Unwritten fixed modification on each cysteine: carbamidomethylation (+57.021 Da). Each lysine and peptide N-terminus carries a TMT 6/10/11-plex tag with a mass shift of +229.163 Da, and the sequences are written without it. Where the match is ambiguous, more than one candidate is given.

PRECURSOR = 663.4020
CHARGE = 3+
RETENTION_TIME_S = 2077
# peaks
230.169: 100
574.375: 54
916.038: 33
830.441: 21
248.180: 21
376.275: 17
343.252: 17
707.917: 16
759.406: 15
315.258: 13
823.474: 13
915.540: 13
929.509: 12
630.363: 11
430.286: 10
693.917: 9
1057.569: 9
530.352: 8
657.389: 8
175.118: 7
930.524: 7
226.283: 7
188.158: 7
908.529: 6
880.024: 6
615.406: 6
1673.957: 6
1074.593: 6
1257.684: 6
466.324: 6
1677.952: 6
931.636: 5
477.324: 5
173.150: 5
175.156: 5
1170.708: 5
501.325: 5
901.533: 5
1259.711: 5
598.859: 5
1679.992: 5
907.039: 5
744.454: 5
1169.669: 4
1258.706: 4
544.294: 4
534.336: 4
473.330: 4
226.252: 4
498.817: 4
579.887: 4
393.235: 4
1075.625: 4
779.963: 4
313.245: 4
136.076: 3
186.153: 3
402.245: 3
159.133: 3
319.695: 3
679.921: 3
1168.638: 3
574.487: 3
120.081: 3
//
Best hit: LSAEEAVQKPTK 0.99
Elemental formula: C80[13C]12H157N18[15N]3O26; Monoisotopic mass: 1987.1922 Da; Share of listed intensity explained: 61%; Backbone bonds with an ion: 11 of 11; Protein's organism: Homo sapiens; Neutral mass: 1987.184 Da
Annotated peaks: whole tag (230.169) | a1 (315.258) | b1 (343.252) | y1 (376.275) | b2 (430.286) | y4 2+ (466.324) | a3 (473.330) | y2 (477.324) | b3 (501.325) | y5 2+ (530.352) | y3 (574.375) | y6 2+ (579.887) | y7 2+ (615.406) | b4 (630.363) | parent-H2O 3+ (657.389) | y8 2+ (679.921) | b9 2+ (707.917) | y9 2+ (744.454) | b5 (759.406) | y10 2+ (779.963) | y11 2+ (823.474) | b6 (830.441) | b7 (929.509) | y4 (931.636) | b8 (1057.569)

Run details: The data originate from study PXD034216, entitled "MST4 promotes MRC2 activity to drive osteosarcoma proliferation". The material is from Homo sapiens. Recorded for this sample: strain: SaOS-2; material: osteosarcoma cells; tmt mix: MST4 overexpression and empty vector control, three replicates each. Digestion of the proteins employed trypsin. The mass spectrometer used was Orbitrap Fusion, with HCD as the fragmentation method.